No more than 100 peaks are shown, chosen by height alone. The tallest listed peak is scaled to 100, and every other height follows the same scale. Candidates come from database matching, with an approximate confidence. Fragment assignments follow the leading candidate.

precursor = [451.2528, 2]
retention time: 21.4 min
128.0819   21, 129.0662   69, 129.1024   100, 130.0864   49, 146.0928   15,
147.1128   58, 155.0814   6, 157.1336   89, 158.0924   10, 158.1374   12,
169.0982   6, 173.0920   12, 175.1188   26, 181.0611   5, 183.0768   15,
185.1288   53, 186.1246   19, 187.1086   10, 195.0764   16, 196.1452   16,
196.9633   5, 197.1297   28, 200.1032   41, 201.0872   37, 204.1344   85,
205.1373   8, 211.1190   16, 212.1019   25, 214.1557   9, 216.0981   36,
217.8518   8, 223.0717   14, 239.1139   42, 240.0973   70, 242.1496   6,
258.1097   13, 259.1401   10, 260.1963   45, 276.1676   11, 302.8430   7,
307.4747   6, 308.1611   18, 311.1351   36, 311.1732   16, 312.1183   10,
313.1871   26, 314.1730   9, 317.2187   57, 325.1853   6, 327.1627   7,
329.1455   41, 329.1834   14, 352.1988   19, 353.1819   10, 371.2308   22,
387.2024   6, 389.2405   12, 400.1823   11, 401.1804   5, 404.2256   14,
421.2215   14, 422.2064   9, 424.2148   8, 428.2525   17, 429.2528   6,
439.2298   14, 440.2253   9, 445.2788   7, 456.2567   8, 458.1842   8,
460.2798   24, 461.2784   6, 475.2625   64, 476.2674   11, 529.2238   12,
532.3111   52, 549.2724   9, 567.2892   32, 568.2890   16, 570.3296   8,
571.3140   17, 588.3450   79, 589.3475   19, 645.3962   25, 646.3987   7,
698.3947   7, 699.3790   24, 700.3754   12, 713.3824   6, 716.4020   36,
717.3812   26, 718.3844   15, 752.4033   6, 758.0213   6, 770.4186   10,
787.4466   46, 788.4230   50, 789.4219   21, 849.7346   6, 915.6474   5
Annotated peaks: 147.1128 y1 +K; 260.1963 y2 +L; 389.2405 y3 +E; 460.2798 y4 +A; 588.3450 y5 +Q; 717.3812 y6 +E; 788.4230 y7 +A; 185.1288 b2 +IA; 314.1730 b3 +E; 129.1024 y1-H2O; 130.0864 y1-NH3; 371.2308 y3-H2O; 570.3296 y5-H2O; 571.3140 y5-NH3; 699.3790 y6-H2O; 770.4186 y7-H2O; 424.2148 b4-H2O; 157.1336 a2; 311.1351 int(AEQ-H2O); 329.1455 int(AEQ); 400.1823 int(AEQA); 158.1374 a2 M+1; 589.3475 y5 M+1; 718.3844 y6 M+1; 789.4219 y7 M+1
Candidate peptides:
#1 IAEQAELK [high]
Modifications: none
Elemental formula: C39H68N10O14
Theoretical neutral mass: 900.4916 Da
Error: -0.7 ppm
Bond coverage: 7 of 7
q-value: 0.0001
Taxon: Proteus mirabilis
Measured neutral mass: 900.491 Da
Residues whose order the peaks leave open: none
Likely co-fragmented peptide: IAQLAQTR/2 at m/z 450.77, with 175.1188 y1; 276.1676 y2; 313.1871 b3; 404.2256 y3; 475.2625 y4; 787.4466 y7

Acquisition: The study's record names Candida albicans and Proteus mirabilis HI4320. The sample: strain: HI4320; medium: KBM cell culture medium; treatment: none (unconditioned medium); time: 5 h. Enzyme used for proteolysis: trypsin. Spectrometer: Q Exactive HF.